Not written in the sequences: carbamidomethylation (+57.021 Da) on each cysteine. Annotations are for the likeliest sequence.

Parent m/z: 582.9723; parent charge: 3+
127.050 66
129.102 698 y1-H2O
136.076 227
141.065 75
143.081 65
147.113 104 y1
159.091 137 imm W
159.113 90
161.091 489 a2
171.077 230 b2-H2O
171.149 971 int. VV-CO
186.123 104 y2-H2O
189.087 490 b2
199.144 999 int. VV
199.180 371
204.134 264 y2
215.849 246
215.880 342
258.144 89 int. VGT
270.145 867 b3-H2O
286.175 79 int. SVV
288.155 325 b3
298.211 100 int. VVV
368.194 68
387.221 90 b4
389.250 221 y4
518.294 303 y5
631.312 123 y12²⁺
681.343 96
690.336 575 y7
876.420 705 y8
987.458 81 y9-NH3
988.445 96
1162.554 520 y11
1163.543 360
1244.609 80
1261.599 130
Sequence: TSVVVVGTQWGDEGKGK
Assignment confidence: secure
Mods: none; Chemical formula: C76H123N21O26; Calculated monoisotopic mass: 1745.8948 Da; Protein: Adenylosuccinate synthetase (purA, Q8DW14); Residues: 2-18; Observed mass: 1745.895 Da; Order not fixed by the main ion series: T1-S2, G7-Q9, G11-D12, G14-K15

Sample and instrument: The sample was taken from Streptococcus mutans serotype C. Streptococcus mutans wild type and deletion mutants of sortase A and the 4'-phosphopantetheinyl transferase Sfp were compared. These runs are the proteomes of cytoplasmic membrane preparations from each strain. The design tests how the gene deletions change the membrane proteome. Sample conditions: material: cytoplasmic membrane; medium: Terleckyj defined medium; genotype: sfp deletion. Digestion of the proteins employed trypsin. The instrument in this experiment was Q Exactive HF.